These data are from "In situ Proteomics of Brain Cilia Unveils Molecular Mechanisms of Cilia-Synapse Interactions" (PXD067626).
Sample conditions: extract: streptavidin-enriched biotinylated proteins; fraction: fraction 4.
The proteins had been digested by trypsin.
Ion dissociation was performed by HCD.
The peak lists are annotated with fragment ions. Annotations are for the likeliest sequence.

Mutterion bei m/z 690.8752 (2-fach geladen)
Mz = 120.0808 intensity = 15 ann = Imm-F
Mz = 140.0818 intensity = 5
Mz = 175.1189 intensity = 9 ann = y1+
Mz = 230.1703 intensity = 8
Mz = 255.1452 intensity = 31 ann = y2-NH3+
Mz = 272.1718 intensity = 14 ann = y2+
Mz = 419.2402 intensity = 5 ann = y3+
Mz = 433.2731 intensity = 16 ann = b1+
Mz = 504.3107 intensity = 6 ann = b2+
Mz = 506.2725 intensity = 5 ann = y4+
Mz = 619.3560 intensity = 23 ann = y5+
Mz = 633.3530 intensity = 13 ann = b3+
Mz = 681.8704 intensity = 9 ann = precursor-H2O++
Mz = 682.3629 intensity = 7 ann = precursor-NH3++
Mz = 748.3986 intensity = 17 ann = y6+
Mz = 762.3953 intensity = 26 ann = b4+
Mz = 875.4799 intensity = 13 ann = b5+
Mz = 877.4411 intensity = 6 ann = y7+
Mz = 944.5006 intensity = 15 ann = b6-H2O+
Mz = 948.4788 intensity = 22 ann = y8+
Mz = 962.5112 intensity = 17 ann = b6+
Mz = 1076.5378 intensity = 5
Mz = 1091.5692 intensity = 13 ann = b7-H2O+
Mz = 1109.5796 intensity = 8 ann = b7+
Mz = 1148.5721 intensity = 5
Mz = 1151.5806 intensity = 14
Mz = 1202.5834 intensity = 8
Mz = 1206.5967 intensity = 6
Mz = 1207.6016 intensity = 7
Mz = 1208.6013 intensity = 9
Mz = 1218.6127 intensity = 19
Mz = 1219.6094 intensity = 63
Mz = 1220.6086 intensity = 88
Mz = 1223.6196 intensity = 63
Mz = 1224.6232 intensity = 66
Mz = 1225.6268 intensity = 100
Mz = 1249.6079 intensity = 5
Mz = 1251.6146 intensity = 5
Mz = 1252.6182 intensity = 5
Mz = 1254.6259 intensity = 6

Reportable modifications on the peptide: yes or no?
Yes. Modification list: a TMTpro tag on the N-terminus.

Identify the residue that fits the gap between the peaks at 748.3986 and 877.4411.
The gap comes to 129.0425. The residue that fits is glutamate (E), residue mass 129.0426.

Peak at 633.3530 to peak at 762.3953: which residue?
Observed difference: 129.0423. Matching residue: glutamate (E). Residue mass: 129.0426.

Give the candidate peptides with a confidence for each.
1. (tmtpro)-QAEELSFPR (confidence 0.99)

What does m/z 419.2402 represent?
The signal at m/z 419.2402 is annotated y3+: the last 3 residues (FPR), charge 1+.